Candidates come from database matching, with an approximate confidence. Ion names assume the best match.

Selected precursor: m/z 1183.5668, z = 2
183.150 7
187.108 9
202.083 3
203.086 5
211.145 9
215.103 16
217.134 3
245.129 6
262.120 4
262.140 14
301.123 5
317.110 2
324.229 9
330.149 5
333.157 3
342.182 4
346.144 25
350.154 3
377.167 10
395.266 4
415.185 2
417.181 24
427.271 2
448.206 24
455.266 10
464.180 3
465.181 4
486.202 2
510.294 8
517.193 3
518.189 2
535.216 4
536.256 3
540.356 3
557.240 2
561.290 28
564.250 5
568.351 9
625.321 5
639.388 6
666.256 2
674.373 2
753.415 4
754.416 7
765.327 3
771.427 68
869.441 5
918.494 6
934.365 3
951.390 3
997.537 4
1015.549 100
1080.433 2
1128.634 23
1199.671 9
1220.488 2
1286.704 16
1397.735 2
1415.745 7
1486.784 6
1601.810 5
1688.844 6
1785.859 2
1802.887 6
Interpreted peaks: 262.140 y2 +DK | 377.167 y3 +D | 448.206 y4 +A | 561.290 y5 +I | 674.373 y6 +I | 771.427 y7 +P | 918.494 y8 +F | 1015.549 y9 +P | 1128.634 y10 +L | 1199.671 y11 +A | 1286.704 y12 +S | 1415.745 y13 +E | 1486.784 y14 +A | 1601.810 y15 +D | 1688.844 y16 +S | 1802.887 y17 +N | 215.103 b2 +DV | 346.144 b3 +M | 417.181 b4 +A | 564.250 b5 +F | 765.327 b7 +NS | 951.390 b9 +DA | 1080.433 b10 +E | 753.415 y7-H2O | 997.537 y9-H2O | 1397.735 y13-H2O | 1785.859 y17-NH3 | 934.365 b9-NH3 | 1220.488 b12-H2O | 187.108 a2 | 536.256 a5 | 183.150 int(LP-CO) | 202.083 int(NS) | 203.086 int(MA) | 211.145 int(LP) | 217.134 int(PF-CO) | 245.129 int(PF) | 262.120 int(FN) | 317.110 int(NSD) | 324.229 int(PII) | 333.157 int(AFN) | 342.182 int(PFP) | 350.154 int(MAF) | 395.266 int(PIIA) | 415.185 int(IADD) | 455.266 int(LPFP) | 464.180 int(FNSD) | 510.294 int(PIIAD) | 568.351 int(PFPII) | 625.321 int(PIIADD) | 639.388 int(PFPIIA)
Peptide candidates:
* DVMAFNSDAESALPFPIIADDK (99%)
Chemical formula: C105H160N24O36S | Monoisotopic mass: 2365.1148 Da | Backbone bonds with an ion: 19 of 21 | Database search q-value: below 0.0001 | Residues whose order the peaks leave open: D1-V2, D21-K22

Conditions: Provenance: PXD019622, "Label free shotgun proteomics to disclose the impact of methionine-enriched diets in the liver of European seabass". The sample analysed here came from Dicentrarchus labrax. Liver protein extracted in urea/thiourea/CHAPS, 2-D cleanup, SP3 preparation, Trypsin/LysC digestion; nanoLC on 50 cm C18 EASY-Spray column coupled to Q Exactive, positive DDA top-10 HCD; TOP3 precursor-intensity label-free quantification. Experimental condition: material: liver; time: 85 days of feeding. The protein sample was treated with trypsin for digestion. Instrument of acquisition: Q Exactive.